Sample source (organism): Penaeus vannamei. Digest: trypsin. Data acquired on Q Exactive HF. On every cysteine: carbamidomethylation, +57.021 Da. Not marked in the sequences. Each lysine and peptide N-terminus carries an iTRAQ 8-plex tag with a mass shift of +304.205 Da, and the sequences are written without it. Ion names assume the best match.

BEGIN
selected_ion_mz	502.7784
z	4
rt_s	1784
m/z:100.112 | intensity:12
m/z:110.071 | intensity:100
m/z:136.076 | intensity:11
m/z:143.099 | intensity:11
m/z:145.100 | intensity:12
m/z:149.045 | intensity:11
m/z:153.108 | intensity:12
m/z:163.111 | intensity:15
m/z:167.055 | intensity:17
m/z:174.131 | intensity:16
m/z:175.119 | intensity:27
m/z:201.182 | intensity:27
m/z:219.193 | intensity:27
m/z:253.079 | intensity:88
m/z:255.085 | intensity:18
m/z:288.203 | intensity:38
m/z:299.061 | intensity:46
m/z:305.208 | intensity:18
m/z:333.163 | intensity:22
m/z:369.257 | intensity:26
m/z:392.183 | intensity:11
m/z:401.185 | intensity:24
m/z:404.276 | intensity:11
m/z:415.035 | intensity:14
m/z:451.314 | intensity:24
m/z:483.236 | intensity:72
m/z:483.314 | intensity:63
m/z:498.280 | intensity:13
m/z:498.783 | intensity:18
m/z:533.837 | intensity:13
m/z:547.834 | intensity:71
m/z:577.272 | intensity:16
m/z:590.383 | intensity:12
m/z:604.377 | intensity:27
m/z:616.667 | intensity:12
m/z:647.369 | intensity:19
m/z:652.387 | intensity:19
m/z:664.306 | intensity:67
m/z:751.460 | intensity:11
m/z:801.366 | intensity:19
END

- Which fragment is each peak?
  175.119 = y1 +R, 288.203 = y2 +I, 577.272 = y4 +CE, 664.306 = y5 +S, 801.366 = y6 +H, 401.185 = y6 2+, 369.257 = b1 2+ +K, 483.314 = b3 2+ +LD, 547.834 = b4 2+ +E, 604.377 = b5 2+ +L, 392.183 = y6-H2O 2+, 498.280 = prec-H2O 4+, 110.071 = imm(H)

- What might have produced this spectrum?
  1. KLDELHSCEIR: highly likely, 90%